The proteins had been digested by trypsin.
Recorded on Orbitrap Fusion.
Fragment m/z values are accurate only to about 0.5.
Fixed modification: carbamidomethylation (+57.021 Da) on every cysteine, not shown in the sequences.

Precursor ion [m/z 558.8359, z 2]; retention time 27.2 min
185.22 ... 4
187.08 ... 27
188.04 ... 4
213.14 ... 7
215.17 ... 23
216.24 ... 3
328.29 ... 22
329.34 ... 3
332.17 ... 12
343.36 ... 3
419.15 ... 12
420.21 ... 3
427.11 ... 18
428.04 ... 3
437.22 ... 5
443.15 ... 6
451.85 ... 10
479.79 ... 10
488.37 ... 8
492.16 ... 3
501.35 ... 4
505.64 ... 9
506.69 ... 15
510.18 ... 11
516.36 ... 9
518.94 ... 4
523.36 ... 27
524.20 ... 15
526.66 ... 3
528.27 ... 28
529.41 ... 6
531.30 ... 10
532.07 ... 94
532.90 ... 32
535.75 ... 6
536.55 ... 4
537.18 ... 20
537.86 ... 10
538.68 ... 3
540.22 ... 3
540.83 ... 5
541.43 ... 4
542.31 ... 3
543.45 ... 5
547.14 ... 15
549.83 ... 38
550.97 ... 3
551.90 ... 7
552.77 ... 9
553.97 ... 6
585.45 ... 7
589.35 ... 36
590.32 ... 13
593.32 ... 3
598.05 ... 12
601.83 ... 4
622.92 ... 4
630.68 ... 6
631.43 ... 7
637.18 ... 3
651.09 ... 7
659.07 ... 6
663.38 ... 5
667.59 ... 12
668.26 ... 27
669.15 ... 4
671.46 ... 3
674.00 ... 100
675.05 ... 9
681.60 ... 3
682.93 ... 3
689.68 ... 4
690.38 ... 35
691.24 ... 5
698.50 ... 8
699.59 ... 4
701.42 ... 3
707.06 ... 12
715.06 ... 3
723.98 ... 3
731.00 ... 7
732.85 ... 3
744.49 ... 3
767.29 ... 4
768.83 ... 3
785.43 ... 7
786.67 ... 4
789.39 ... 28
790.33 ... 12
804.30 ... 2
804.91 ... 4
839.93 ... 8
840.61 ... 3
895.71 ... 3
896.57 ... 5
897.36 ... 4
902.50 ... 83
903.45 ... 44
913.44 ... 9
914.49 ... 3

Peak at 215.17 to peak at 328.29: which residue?
The interval measures 113.12 and matches leucine or isoleucine (L/I), residue mass 113.08.

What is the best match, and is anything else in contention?
TIIVTGLSGAGK (99%)

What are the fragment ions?
a2 or y2-NH3 at 187.08, b2 at 215.17, b3 at 328.29, y4 at 332.17, y5 at 419.15, y5 isotope at 420.21, y10^2 at 451.85, b5 at 528.27, b5 isotope at 529.41, parent-H2O^2 at 549.83, y7 at 589.35, y7 isotope at 590.32, y8 at 690.38, y8 isotope at 691.24, b7 at 698.50, b7 isotope at 699.59, b8 at 785.43, y9 at 789.39, y9 isotope at 790.33, y10 at 902.50, y10 isotope at 903.45, b10 at 913.44, b10 isotope at 914.49

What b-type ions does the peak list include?
b2, b3, b5, b7, b8 and b10.

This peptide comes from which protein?
RNase adapter RapZ (rapZ, A0AAC9QVF3), residues 3 to 14; it is shared, with other genes numbering 1.